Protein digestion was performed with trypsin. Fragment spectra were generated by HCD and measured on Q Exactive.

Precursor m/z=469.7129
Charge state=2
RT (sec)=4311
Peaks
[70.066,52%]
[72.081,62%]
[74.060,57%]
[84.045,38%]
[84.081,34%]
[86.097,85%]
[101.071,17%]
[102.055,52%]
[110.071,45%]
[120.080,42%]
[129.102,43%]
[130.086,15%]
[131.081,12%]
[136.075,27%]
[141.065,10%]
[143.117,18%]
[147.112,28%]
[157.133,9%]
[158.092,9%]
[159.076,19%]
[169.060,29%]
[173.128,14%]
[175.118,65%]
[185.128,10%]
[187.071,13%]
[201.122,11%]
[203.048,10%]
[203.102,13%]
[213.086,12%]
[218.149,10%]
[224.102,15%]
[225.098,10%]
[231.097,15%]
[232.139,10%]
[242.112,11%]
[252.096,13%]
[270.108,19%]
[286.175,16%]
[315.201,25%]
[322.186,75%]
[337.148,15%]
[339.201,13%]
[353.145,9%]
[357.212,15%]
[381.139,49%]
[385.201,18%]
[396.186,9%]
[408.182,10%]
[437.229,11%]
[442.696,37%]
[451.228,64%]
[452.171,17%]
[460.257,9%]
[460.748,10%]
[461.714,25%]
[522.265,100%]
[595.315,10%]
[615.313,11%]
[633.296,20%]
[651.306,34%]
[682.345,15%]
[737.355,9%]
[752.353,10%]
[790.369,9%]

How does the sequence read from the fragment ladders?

Taking the precursor at m/z 469.7129 with its charge of 2+, we get a neutral mass of 937.411 Da.

y series | from C-terminus | start H2O + H+ (19.018):
y1 175.118: +156.100 = R
y2 322.186: +147.068 = F
y3 451.228: +129.042 = E
y4 522.265: +71.037 = A
y5 651.306: +129.041 = E
y6 752.353: +101.047 = T
Interval from the last y ion to the full peptide (MH+): 186.07 = perhaps W, or A + D, or E + G (order unknown)

What the steps support is {186.07}TEAEFR; they leave the rest open.

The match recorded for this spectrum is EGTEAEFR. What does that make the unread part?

The gap of 186.07 is EG, calculated 186.064.
Whole peptide: calculated 937.414 Da, measured 937.411.

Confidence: almost certain
Ions assigned: 175.118 is y1, 322.186 is y2, 451.228 is y3, 522.265 is y4, 651.306 is y5, 752.353 is y6, 187.071 is b2, 158.092 is y1-17, 633.296 is y5-18, 396.186 is y7-18^2, 169.060 is b2-18, 270.108 is b3-18, 102.055 is a1, 159.076 is a2, 74.060 is imm. T, 84.045 is imm. E-18, 120.080 is imm. F